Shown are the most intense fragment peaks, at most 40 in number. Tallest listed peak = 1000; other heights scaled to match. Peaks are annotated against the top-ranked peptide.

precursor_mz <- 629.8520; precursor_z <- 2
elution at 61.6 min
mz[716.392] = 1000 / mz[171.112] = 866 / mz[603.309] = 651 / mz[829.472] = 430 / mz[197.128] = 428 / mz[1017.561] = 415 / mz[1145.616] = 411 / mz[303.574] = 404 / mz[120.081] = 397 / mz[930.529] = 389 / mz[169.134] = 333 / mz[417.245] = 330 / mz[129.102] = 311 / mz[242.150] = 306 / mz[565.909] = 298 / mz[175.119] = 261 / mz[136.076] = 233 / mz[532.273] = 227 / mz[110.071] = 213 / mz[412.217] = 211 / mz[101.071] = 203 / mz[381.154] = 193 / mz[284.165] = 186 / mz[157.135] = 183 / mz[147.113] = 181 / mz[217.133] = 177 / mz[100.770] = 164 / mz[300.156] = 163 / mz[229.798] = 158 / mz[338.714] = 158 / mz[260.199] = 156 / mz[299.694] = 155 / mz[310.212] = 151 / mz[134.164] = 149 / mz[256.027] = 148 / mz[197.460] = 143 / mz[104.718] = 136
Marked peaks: y1 = 175.119, y3 = 417.245, y4 = 532.273, y5 = 603.309, y6 = 716.392, y7 = 829.472, y8 = 930.529, y9 = 1017.561, y11 = 1145.616, b2 = 171.112, b3 = 242.150, b5-H2O = 412.217, int LAD = 300.156
Proposed sequence: IGASTLLADIER (near certain)
Mods: none | Molecular formula: C54H95N15O19 | Precursor mass error: -2.7 ppm | Intensity explained: 52% | Cleavages seen: 10 of 11 | Protein: Deoxyribose-phosphate aldolase (DERA, Q3T0V9)

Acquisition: Sample from Bos taurus. Sample details: strain: German Holstein; material: kidney cortex and medulla; medium: total mixed ration, 15% crude protein. Protein cleavage by trypsin. Run on Q Exactive HF.